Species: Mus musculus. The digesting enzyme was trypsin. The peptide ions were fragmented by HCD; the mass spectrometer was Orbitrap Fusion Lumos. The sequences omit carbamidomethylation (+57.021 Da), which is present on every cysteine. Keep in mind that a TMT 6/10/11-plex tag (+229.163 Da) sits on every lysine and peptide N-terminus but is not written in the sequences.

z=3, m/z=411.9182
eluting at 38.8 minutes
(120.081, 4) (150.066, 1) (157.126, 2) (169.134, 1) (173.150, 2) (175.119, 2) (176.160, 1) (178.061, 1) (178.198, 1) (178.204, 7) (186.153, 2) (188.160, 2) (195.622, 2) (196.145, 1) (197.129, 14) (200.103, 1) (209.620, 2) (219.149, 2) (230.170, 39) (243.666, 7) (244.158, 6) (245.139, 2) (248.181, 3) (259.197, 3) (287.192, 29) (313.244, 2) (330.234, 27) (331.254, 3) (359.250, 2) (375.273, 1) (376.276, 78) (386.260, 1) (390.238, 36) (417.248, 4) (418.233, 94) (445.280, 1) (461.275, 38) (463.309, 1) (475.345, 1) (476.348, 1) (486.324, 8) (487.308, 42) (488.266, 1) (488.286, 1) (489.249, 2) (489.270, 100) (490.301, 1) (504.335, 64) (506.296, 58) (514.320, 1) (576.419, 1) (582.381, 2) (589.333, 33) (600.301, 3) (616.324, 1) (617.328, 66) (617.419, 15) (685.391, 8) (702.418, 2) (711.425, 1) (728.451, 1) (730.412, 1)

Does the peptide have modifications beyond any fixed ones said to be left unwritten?
None.

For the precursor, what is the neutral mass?
Using (m/z − 1.00728) × 3, the mass is 1232.733 Da.

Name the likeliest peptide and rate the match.
GMAQIQK, probability 0.99

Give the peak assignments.
489.270 b3
418.233 b2
376.276 y1
617.328 b4
504.335 y2
487.308 y2-NH3
230.170 tag ion
461.275 a3
390.238 a2
589.333 a4
287.192 b1
617.419 y3
486.324 y2-H2O
244.158 y2-NH3++
259.197 a1
600.301 b4-NH3
702.418 a5
359.250 y1-NH3
728.451 y4-NH3
200.103 AQ internal
730.412 b5